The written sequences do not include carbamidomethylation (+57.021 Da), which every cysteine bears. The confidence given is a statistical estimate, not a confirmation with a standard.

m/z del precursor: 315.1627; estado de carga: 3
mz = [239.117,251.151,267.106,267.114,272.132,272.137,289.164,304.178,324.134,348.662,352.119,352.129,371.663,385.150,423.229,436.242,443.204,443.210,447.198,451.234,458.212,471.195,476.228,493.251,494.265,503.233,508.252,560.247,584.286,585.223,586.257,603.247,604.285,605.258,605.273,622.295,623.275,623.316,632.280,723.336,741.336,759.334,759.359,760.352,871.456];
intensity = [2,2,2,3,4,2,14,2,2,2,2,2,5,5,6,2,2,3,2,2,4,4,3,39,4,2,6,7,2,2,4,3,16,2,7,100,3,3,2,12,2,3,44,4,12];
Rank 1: AIHEGFNR
Confidence: very strong
Calculated monoisotopic mass: 942.4672 Da; Precursor mass error: -0.9 ppm; Share of listed intensity explained: 69%; Neutral mass: 942.466 Da
Identified fragments: y2 = 289.164; y4 = 493.251; y5 = 622.295; y6 = 759.359; b4 = 451.234; b5 = 508.252; y2-NH3 = 272.137; y4-NH3 = 476.228; y5-H2O = 604.285; y5-NH3 = 605.273; y6-H2O = 741.336; y6-NH3++ = 371.663; b3-H2O = 304.178; internal-IH = 251.151

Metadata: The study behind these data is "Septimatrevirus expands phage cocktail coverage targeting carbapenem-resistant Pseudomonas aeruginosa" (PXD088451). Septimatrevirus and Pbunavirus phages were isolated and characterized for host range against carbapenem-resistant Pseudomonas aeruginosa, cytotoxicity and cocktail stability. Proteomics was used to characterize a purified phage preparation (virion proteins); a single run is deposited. Enzyme: trypsin. The instrument used was timsTOF HT.